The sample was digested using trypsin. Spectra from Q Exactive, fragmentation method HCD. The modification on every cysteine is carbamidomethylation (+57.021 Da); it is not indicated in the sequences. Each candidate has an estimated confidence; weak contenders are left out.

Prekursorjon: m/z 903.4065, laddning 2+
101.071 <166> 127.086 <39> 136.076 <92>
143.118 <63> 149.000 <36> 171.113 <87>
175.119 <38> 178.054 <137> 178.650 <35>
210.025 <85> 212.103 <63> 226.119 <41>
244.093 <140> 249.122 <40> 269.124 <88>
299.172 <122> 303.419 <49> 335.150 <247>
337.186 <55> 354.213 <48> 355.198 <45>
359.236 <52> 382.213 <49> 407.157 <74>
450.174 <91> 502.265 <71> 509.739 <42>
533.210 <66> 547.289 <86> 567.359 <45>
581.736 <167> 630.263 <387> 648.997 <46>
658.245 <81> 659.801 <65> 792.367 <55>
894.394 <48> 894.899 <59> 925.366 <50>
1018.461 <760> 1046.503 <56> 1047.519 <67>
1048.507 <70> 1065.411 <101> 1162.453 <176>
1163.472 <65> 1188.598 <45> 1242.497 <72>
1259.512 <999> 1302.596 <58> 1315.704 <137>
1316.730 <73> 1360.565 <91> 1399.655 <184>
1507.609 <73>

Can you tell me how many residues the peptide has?
A total of 16 residues.

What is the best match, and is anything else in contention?
- GLQFTPPPACTADDCR - 90%

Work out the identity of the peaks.
175.119: y1, 335.150: y2, 450.174: y3, 1065.411: y9, 533.210: y9++, 581.736: y10++, 1259.512: y11, 630.263: y11++, 1360.565: y12, 171.113: b2, 299.172: b3, 547.289: b5, 1242.497: y11-NH3, 143.118: a2, 894.394: prec-H2O++, 249.122: internal-FT, 101.071: Imm-Q, 894.899: prec-H2O++ isotope

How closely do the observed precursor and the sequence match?
The m/z should be 903.4009 in theory, so the error is +6.2 ppm.